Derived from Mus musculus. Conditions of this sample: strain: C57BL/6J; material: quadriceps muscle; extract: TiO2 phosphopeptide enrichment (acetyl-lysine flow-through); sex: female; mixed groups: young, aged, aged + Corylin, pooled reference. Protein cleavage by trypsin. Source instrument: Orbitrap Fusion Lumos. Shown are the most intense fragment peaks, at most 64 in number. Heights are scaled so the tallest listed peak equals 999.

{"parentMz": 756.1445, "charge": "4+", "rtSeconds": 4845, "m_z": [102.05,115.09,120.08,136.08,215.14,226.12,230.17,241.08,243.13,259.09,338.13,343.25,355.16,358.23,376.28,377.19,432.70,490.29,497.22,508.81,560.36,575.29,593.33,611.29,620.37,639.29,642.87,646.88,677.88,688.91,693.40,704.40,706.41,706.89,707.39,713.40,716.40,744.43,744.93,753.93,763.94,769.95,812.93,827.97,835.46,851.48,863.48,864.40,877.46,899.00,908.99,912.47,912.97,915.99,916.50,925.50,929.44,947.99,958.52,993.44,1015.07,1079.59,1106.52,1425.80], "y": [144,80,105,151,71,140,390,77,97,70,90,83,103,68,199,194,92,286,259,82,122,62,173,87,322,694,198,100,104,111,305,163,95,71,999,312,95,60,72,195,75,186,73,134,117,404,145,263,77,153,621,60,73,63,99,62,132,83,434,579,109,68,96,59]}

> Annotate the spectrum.
- y6++, 620.37
- y7++ +D, 677.88
- y8+ +A, 1425.80
- y8++, 713.40
- y9++ +I, 769.95
- y10++ +Y, 851.48
- y11++ +D, 908.99
- y12++ +V, 958.52
- y13++ +I, 1015.07
- y14++ +E, 1079.59
- b1+ +[TMT6plex]-L, 343.25
- b2+ +M[Oxidation], 490.29
- b3+ +C[Methylthio], 639.29
- b5+ +PQ, 864.40
- b6+ +E, 993.44
- b7+ +I, 1106.52
- y8-H2O++, 704.40
- b3-CH4SO+, 575.29
- b6-CH4SO+, 929.44
- a3+, 611.29
- internal EI-CO, 215.14
- internal PQ, 226.12
- internal EI, 243.13
- internal PQE, 355.16
- E immonium, 102.05
- Y immonium, 136.08
- tag ion, 230.17

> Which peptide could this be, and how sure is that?
[TMT6plex]-LM[Oxidation]C[Methylthio]PQEIVDYIADK[TMT6plex]K[TMT6plex]DVYE (secure, 99%)